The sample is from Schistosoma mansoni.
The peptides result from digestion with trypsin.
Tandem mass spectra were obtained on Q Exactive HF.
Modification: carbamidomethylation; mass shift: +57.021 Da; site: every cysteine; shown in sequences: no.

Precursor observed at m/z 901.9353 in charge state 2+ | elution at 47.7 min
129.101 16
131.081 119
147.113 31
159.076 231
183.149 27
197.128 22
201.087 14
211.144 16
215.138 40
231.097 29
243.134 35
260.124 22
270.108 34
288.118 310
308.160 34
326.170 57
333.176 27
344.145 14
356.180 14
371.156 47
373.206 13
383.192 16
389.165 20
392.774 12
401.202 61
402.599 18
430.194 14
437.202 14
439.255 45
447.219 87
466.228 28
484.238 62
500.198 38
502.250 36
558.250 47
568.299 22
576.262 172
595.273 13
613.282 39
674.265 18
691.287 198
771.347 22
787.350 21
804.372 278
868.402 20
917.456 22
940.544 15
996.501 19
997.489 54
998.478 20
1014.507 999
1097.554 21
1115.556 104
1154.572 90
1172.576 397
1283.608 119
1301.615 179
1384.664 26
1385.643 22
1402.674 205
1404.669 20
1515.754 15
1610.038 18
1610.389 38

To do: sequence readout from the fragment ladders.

The precursor at m/z 901.9353 with charge 2+ has a neutral mass of 1801.856 Da.

Beginning at water plus a proton (19.018), read the y ions from the C-terminus:
y1 147.113: +128.095 = K
y(n) 333.176: +186.063 = perhaps W, or A + D, or E + G (order unknown)
y(n) 447.219: +114.043 = N
y(n) 576.262: +129.043 = E
y(n) 691.287: +115.025 = D
y(n) 804.372: +113.085 = L/I
y(n) 917.456: +113.084 = L/I
y(n) 1014.507: +97.051 = P
y(n) 1115.556: +101.049 = T
y(n) 1172.576: +57.020 = G
y(n) 1301.615: +129.039 = E
y(n) 1402.674: +101.059 = T
y(n) 1515.754: +113.080 = L/I
Last y -> MH+ (whole peptide): 287.11 = perhaps T + W (order unknown)

We read the b series from the N-terminus, starting from a proton (1.007):
b2 159.076: +158.069 = perhaps A + S, or G + T (order unknown)
b3 288.118: +129.042 = E
b4 401.202: +113.084 = L/I
b5 502.250: +101.048 = T

Together the steps give [gap 158.069]ELTEGTPLLDEN[gap 186.063]K, with each open stretch written as its mass. I and L are not distinguished.

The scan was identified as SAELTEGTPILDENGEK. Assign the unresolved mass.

Gap 158.069 -> SA (158.069)
Gap 186.063 -> GE (186.064)
The whole peptide comes to 1801.858 Da, against 1801.856 measured.

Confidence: 99%
Fragment ions:
147.113 y1+
333.176 y3+
447.219 y4+
576.262 y5+
691.287 y6+
804.372 y7+
917.456 y8+
1014.507 y9+
1115.556 y10+
1172.576 y11+
1301.615 y12+
1402.674 y13+
1515.754 y14+
159.076 b2+
288.118 b3+
401.202 b4+
502.250 b5+
129.101 y1-H2O+
430.194 y4-NH3+
558.250 y5-H2O+
674.265 y6-NH3+
787.350 y7-NH3+
996.501 y9-H2O+
997.489 y9-NH3+
1097.554 y10-H2O+
1154.572 y11-H2O+
1283.608 y12-H2O+
1384.664 y13-H2O+
1385.643 y13-NH3+
270.108 b3-H2O+
383.192 b4-H2O+
484.238 b5-H2O+
613.282 b6-H2O+
771.347 b8-H2O+
868.402 b9-H2O+
131.081 a2+
260.124 a3+
373.206 a4+
183.149 internal-PI-CO
197.128 internal-LT-H2O
201.087 internal-AE
211.144 internal-PI
215.138 internal-LT
231.097 internal-TE
243.134 internal-EL
389.165 internal-TEGT
439.255 internal-PILD
568.299 internal-PILDE